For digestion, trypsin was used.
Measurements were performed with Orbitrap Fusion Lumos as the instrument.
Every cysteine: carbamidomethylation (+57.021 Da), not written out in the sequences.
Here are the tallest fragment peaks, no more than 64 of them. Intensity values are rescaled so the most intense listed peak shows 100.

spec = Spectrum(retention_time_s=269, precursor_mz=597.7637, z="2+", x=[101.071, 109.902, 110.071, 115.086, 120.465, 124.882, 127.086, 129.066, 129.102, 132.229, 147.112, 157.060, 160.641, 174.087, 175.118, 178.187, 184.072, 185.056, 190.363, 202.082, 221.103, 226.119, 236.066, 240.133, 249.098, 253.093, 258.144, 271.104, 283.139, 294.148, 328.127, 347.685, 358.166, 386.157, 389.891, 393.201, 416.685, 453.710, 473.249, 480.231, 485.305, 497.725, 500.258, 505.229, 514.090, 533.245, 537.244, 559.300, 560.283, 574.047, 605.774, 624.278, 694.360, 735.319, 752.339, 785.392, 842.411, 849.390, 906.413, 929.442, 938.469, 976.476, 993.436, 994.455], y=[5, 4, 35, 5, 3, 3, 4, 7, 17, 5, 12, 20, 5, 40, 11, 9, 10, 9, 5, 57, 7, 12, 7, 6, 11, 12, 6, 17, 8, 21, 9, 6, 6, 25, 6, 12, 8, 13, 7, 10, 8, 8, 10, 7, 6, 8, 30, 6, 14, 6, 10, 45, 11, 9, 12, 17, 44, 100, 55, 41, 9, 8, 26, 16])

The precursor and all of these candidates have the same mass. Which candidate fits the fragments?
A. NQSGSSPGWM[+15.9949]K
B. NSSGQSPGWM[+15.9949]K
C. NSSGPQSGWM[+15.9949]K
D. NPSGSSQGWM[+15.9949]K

Best fit: C
Ion matches (b and y): 4 for A, 9 for B, 11 for C and 5 for D.

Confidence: very strong
Fragment annotation: y7 = 849.390, b2 = 202.082, y8 = 906.413, y5 = 624.278, y8-CH4SO = 842.411, y9-CH4SO = 929.442, a2 = 174.087, y4 = 537.244, y9 = 993.436, y2 = 294.148, y1-H2O = 129.102, b3-H2O = 271.104, y7-CH4SO = 785.392, y5-CH4SO = 560.283, y8^2+ = 453.710, int. PQ = 226.119, y6 = 752.339, y1 = 147.112, b2-H2O = 184.072, y3 = 480.231, y6-NH3 = 735.319, b4-H2O = 328.127, b2-NH3 = 185.056, y7-NH3^2+ = 416.685, int. GPQ = 283.139, y4-CH4SO = 473.249, imm Q = 101.071